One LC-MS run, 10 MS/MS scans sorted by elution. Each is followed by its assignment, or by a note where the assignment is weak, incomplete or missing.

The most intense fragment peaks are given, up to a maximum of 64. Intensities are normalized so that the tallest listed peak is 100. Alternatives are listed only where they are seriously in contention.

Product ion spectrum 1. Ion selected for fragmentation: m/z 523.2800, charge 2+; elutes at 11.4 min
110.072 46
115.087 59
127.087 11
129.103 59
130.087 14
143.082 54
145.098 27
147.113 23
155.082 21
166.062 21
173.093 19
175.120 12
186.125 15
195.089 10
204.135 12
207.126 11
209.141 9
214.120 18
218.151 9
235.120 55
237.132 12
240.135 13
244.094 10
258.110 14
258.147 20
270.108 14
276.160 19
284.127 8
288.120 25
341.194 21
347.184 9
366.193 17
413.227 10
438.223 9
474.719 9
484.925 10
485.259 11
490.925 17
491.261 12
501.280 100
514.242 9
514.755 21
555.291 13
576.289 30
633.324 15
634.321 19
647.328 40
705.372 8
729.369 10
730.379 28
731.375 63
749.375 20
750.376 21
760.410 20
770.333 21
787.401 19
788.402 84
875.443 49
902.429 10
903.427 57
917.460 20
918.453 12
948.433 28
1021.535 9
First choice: KEEALQEAK
Est. probability: 0.50
Could also be: another sequence or form, 0.50
Ion assignments:
y1-H2O 129.103
y1-NH3 130.087
y1 147.113
y2 218.151
b2-H2O 240.135
b2 258.147
y8 917.460

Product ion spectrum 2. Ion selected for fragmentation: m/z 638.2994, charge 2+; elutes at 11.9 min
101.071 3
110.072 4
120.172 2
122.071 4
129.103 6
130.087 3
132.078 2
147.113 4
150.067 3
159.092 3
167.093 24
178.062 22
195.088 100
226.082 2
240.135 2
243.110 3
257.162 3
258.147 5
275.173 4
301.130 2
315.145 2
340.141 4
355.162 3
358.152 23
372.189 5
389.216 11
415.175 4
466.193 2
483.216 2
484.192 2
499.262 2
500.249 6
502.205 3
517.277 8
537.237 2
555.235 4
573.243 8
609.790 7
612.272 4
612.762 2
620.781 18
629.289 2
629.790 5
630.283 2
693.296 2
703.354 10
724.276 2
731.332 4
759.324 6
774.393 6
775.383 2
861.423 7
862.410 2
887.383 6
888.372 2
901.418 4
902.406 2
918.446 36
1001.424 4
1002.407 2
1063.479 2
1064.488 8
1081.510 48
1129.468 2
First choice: GHYGSAWQNQK
Est. probability: 0.99
Chemical formula: C56H78N18O17
Ion assignments:
Q immonium 101.071
H immonium 110.072
y1-H2O 129.103
y1-NH3 130.087
y1 147.113
W immonium 159.092
a2 167.093
b2 195.088
internal QN 243.110
y2-H2O 257.162
y2-NH3 258.147
y2 275.173
internal HY 301.130
internal WQ 315.145
b3-H2O 340.141
b3 358.152
y3-NH3 372.189
y3 389.216
b4 415.175
b5-H2O 484.192
y4-H2O 499.262
y4-NH3 500.249
b5 502.205
y4 517.277
b6-H2O 555.235
b6 573.243
y10++ 609.790
precursor-H2O++ 629.289
precursor-NH3++ 629.790
y5 703.354
a7 731.332
b7 759.324
y6 774.393
y7 861.423
b8 887.383
y8-NH3 901.418
y8 918.446
b9 1001.424
y9-NH3 1064.488
y9 1081.510

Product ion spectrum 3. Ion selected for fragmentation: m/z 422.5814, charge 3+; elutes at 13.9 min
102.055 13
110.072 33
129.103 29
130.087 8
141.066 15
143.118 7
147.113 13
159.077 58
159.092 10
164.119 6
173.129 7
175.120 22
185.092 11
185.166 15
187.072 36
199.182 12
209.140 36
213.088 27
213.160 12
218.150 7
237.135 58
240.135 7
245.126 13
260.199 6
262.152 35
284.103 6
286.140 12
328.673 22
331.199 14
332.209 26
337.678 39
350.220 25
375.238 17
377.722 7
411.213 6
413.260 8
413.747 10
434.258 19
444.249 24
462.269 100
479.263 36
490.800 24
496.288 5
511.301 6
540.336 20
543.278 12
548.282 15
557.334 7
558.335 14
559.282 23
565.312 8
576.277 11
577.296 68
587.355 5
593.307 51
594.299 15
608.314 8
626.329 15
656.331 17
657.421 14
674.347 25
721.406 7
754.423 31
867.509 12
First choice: DAVLIKDNHIK
Est. probability: 0.99
Chemical formula: C56H96N16O17
Ion assignments:
H immonium 110.072
y1-H2O 129.103
y1-NH3 130.087
y1 147.113
a2 159.077
b2 187.072
y2 260.199
b3 286.140
y7++ 434.258
y8++ 490.800
y4 511.301
y9++ 540.336
y5-H2O 608.314
y5 626.329
y6 754.423
y7 867.509

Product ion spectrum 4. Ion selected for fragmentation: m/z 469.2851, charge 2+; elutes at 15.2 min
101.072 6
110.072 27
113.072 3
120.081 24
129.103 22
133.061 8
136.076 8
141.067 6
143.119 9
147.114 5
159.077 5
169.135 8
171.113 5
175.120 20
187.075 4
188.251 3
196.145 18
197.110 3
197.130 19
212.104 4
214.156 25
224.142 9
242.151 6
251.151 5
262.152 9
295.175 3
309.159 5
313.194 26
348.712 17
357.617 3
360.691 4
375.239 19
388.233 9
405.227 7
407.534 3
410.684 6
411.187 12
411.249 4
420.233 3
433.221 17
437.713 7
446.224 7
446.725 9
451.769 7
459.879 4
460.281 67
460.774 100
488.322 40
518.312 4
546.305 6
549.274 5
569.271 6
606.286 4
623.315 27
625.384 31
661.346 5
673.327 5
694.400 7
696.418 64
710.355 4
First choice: QLAHLISR
Est. probability: 0.99
Chemical formula: C41H72N14O11
Ion assignments:
a1 101.072
H immonium 110.072
y1 175.120
a2 214.156
b2-H2O 224.142
b2 242.151
internal HL 251.151
y2 262.152
b3-H2O 295.175
y5++ 313.194
y6++ 348.712
y3 375.239
b4-NH3 433.221
precursor-H2O++ 460.281
precursor-NH3++ 460.774
y4 488.322
b5-NH3 546.305
y5 625.384
y6 696.418

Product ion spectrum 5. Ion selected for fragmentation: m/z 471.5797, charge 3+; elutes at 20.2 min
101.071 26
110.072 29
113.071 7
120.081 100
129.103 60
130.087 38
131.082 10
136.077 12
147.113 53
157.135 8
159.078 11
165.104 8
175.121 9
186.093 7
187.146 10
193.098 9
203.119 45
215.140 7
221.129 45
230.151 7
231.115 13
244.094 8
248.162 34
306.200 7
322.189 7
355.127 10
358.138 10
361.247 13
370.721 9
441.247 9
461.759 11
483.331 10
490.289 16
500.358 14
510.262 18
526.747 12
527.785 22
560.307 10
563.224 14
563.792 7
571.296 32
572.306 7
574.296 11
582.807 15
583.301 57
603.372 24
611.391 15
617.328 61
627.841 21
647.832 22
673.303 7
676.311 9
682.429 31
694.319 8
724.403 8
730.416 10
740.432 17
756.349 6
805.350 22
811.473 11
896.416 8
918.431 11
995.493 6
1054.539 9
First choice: T[Dehydrated]FQDQAHLEITK
Est. probability: 0.80
Could also be: TFQD[Dehydrated]QAHLEITK, 0.05; another sequence or form, 0.15
Ion assignments for the first candidate:
Q immonium 101.071
H immonium 110.072
F immonium 120.081
y1-H2O 129.103
y1-NH3 130.087
y1 147.113
internal IT-CO 187.146
a2 203.119
internal IT 215.140
y2-H2O 230.151
b2 231.115
internal QD 244.094
y2 248.162
internal AHL 322.189
y3 361.247
y6++ 370.721
y8-NH3++ 461.759
y4 490.289
b9++ 526.747
y9++ 527.785
y10-H2O++ 582.807
y10-NH3++ 583.301
y5 603.372
b6 673.303
y6 740.432
y7 811.473

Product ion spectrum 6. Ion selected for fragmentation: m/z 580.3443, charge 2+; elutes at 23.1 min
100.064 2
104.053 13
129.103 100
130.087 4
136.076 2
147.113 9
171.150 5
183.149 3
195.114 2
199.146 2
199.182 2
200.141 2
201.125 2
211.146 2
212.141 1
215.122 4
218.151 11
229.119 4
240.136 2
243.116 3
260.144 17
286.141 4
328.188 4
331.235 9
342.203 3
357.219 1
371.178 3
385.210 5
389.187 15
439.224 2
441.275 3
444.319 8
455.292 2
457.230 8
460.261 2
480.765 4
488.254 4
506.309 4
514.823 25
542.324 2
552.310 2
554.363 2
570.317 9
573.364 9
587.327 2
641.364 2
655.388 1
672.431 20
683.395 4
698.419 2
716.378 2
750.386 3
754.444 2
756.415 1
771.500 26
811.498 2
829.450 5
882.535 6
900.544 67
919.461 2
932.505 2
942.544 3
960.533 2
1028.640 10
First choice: no peptide assigned

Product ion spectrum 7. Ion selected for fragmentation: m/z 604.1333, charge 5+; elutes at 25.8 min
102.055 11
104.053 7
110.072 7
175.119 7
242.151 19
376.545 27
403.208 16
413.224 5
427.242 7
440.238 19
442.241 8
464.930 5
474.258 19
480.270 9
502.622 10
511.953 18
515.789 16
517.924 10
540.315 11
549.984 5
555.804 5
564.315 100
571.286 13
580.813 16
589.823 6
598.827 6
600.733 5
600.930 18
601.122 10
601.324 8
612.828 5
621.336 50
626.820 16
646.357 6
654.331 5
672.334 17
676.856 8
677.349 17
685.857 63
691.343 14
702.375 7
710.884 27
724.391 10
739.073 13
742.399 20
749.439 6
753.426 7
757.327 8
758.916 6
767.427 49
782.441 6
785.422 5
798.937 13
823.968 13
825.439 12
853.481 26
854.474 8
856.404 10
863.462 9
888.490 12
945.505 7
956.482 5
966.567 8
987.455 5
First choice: QVGE[Methyl]E[Methyl]TIQKHLELIENPAVREETVAR
Est. probability: 0.20
Could also be: QVGE[Methyl]ETIQK[Methyl]HLELIENPAVREETVAR, 0.05; QVGEE[Methyl]TIQK[Methyl]HLELIENPAVREETVAR, 0.05; another sequence or form, 0.70
Ion assignments for the first candidate:
E immonium 102.055
H immonium 110.072
y1 175.119
internal IQ 242.151
y10+++ 376.545
b12+++ 474.258
y8++ 480.270
b13+++ 511.953
y9++ 515.789
y10-NH3++ 555.804
y10++ 564.315
b5 571.286
b10-H2O++ 580.813
b10++ 589.823
precursor-NH3^5 600.733
precursor-NH3^5 13C 600.930
y11-NH3++ 612.828
y11++ 621.336
b11++ 646.357
b6 672.334
y12-H2O++ 676.856
y12-NH3++ 677.349
y12++ 685.857
b12-NH3++ 702.375
b12++ 710.884
y13++ 742.399
b13-NH3++ 758.916
b13++ 767.427
y20+++ 782.441
b7 785.422
y14++ 798.937
b14++ 823.968
y15-H2O++ 854.474
y15++ 863.462
b15++ 888.490
b16++ 945.505

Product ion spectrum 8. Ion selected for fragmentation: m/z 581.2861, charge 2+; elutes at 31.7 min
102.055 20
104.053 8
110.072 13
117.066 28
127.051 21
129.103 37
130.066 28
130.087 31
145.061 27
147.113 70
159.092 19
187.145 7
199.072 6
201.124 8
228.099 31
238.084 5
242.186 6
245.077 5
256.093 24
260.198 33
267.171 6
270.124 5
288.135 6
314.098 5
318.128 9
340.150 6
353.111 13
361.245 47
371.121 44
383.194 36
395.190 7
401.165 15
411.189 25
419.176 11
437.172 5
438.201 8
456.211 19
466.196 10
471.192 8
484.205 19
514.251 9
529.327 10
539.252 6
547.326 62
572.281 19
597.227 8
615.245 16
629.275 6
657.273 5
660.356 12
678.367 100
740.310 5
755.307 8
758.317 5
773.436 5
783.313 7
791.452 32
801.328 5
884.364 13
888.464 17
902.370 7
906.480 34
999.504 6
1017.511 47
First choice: GSE[Dehydrated]DIMWTIK
Est. probability: 0.75
Could also be: GSED[Dehydrated]IMWTIK, 0.15; another sequence or form, 0.10
Ion assignments for the first candidate:
M immonium 104.053
a2 117.066
b2-H2O 127.051
y1-H2O 129.103
y1-NH3 130.087
b2 145.061
y1 147.113
W immonium 159.092
internal SE[Dehydrated] 199.072
a3 228.099
b3-H2O 238.084
y2-H2O 242.186
b3 256.093
y2 260.198
internal WT-H2O 270.124
internal WT 288.135
internal SE[Dehydrated]D 314.098
internal MW 318.128
internal E[Dehydrated]DI 340.150
b4-H2O 353.111
y3 361.245
b4 371.121
internal MWT-H2O 401.165
internal MWT 419.176
a5 456.211
b5-H2O 466.196
internal E[Dehydrated]DIM 471.192
b5 484.205
y4 547.326
precursor-H2O++ 572.281
b6 615.245
y5-H2O 660.356
y5 678.367
y6-H2O 773.436
b7-H2O 783.313
y6 791.452
b7 801.328
b8-H2O 884.364
y7-H2O 888.464
b8 902.370
y7 906.480
y8-H2O 999.504
y8 1017.511

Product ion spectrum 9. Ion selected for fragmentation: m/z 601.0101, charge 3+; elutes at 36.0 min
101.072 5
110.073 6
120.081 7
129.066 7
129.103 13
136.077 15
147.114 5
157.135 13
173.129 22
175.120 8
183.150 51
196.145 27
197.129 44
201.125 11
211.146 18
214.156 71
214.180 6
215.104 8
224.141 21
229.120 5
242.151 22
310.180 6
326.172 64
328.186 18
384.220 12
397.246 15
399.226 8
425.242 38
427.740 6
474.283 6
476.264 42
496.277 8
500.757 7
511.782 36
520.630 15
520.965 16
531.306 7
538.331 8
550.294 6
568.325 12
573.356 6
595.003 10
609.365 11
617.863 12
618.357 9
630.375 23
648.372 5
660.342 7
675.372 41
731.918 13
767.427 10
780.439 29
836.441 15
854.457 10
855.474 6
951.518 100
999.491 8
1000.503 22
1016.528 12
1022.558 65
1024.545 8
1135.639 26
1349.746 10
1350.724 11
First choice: QLPIDVIAPSHGVIWR
Est. probability: 0.99
Chemical formula: C84H133N23O21
Ion assignments:
a1 101.072
H immonium 110.073
y1 175.120
internal LP-CO 183.150
internal ID-CO 201.125
internal LP 211.146
a2 214.156
internal DV 215.104
b2-H2O 224.141
internal ID 229.120
b2 242.151
internal PID 326.172
internal IDV 328.186
y6++ 384.220
internal DVIA 399.226
internal PIDV 425.242
y7++ 427.740
y3 474.283
y8++ 476.264
y9++ 511.782
y14+++ 520.630
y14+++ 13C 520.965
b5-NH3 550.294
y10++ 568.325
y4 573.356
precursor-H2O+++ 595.003
internal PIDVIA 609.365
y11++ 617.863
y5 630.375
b6-H2O 648.372
y12++ 675.372
y13++ 731.918
y6 767.427
y14++ 780.439
y7 854.457
y8 951.518
y9 1022.558
y10 1135.639
y12 1349.746

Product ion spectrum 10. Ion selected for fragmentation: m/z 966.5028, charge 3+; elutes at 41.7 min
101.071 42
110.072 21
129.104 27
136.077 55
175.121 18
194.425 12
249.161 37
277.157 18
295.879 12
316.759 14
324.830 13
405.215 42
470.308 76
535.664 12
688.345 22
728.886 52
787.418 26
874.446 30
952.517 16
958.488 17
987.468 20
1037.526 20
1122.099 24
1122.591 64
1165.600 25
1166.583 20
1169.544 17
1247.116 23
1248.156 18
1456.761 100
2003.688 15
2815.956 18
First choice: YLQYSPENPLHVPPW[Oxidation]TGFIGDPVVR
Est. probability: 0.30
Could also be: another sequence or form, 0.70
Ion assignments:
Q immonium 101.071
H immonium 110.072
Y immonium 136.077
y1 175.121
a2 249.161
b2 277.157
b3 405.215
y4 470.308
internal PENPLH 688.345
y13++ 728.886
y23+++ 874.446
y20++ 1122.099
y20++ 13C 1122.591
y21++ 1165.600
y22++ 1247.116
y13 1456.761

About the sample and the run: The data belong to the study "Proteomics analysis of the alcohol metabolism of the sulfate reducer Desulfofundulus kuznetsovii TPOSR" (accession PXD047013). Species: Desulfofundulus sp. TPOSR. The sample: strain: TPOSR (DSM 110707); genome: GCF_011393055.1; material: cells; treatment: lactate (20 mM) as electron donor; time: mid-exponential phase. Protease used: trypsin. Acquisition details: instrument Orbitrap Exploris 480, fragmentation HCD.